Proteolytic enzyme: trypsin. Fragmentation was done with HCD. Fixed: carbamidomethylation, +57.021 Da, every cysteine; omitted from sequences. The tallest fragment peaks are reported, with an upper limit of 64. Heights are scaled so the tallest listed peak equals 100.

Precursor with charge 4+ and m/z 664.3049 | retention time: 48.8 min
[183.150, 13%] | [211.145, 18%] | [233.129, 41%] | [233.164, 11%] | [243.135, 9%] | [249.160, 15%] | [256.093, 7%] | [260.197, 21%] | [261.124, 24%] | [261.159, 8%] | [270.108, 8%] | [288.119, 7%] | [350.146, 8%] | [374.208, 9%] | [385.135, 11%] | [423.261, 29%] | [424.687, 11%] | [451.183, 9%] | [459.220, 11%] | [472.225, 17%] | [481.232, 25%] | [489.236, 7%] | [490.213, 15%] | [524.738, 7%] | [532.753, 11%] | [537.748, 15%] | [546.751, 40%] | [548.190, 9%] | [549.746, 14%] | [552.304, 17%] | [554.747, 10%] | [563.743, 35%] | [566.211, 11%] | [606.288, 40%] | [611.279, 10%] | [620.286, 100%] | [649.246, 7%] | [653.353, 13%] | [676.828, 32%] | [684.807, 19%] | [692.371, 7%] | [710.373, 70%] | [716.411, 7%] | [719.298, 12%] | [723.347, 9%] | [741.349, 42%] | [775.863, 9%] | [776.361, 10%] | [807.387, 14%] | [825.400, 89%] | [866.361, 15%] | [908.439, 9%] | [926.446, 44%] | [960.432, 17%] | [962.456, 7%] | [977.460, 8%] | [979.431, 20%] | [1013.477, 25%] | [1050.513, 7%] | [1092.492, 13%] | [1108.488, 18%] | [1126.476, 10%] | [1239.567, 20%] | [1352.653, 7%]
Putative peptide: IPYPHDHTMFLECSTDGTEYIK (confidence 0.99)
Mods: only the fixed ones
Chemical formula: C118H172N28O38S2
Error: +2.9 ppm
Share of listed intensity explained: 69%
Observed mass: 2653.190 Da
Order not fixed by the main ion series: I1-P2, P4-D6, H7-T8, I21-K22
Explained peaks:
- 260.197: y2
- 423.261: y3
- 552.304: y4
- 653.353: y5
- 710.373: y6
- 825.400: y7
- 926.446: y8
- 1013.477: y9
- 211.145: b2
- 374.208: b3
- 723.347: b6
- 481.232: b8²⁺
- 1092.492: b9
- 546.751: b9²⁺
- 1239.567: b10
- 620.286: b10²⁺
- 1352.653: b11
- 676.828: b11²⁺
- 741.349: b12²⁺
- 807.387: y7-H2O
- 908.439: y8-H2O
- 472.225: b8-H2O²⁺
- 537.748: b9-H2O²⁺
- 611.279: b10-H2O²⁺
- 183.150: a2
- 233.129: internal PY-CO
- 233.164: internal FL-CO
- 243.135: internal LE
- 261.124: internal PY
- 261.159: internal FL
- 270.108: internal GTE-H2O
- 288.119: internal GTE
- 350.146: internal PHD
- 451.183: internal GTEY
- 719.298: internal PHDHTM